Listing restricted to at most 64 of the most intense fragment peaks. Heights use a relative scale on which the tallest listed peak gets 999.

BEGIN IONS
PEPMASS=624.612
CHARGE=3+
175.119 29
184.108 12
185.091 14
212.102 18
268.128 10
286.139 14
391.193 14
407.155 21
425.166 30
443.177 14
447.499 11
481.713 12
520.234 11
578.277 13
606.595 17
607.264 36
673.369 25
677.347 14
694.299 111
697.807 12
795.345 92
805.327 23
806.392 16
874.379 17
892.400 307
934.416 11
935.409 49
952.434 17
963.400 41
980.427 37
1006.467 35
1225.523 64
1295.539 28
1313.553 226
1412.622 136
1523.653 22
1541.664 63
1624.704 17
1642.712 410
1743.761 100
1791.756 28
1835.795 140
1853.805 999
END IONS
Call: unknown
Observed mass: 1870.814 Da

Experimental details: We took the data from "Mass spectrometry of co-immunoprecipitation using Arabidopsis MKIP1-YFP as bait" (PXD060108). Organism of origin: Arabidopsis thaliana. Sample conditions: strain: Col-0; extract: anti-YFP co-immunoprecipitate. Digestion of the proteins employed trypsin. Measured on Q Exactive. Charge deconvolution was applied to those fragments whose charge was readable.